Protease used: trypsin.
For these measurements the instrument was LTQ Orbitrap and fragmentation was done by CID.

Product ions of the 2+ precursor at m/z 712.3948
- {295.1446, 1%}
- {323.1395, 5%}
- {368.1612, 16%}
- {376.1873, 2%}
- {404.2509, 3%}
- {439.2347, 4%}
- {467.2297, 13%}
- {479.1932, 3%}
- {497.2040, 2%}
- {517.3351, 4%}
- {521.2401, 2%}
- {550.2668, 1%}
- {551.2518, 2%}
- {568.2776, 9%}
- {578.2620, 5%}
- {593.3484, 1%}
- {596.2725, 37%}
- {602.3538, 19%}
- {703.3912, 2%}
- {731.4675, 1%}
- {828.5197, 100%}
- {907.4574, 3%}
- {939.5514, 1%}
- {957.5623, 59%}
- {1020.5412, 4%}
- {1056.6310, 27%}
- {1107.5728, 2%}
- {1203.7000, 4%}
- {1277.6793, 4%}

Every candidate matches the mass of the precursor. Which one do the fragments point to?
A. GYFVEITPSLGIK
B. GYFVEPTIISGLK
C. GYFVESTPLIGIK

It's B: GYFVEPTIISGLK.

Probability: 0.99
Assignments: 404.2509 y4, 517.3351 y5 +I, 731.4675 y7 +TI, 828.5197 y8 +P, 957.5623 y9 +E, 1056.6310 y10 +V, 1203.7000 y11 +F, 602.3538 y11(2+), 368.1612 b3 +GYF, 467.2297 b4 +V, 596.2725 b5 +E, 907.4574 b8 +PTI, 1020.5412 b9 +I, 1107.5728 b10 +S, 1277.6793 b12 +GL, 939.5514 y9-H2O, 593.3484 y11-H2O(2+), 578.2620 b5-H2O, 439.2347 a4, 568.2776 a5, 703.3912 precursor-H2O(2+), 376.1873 int. FVE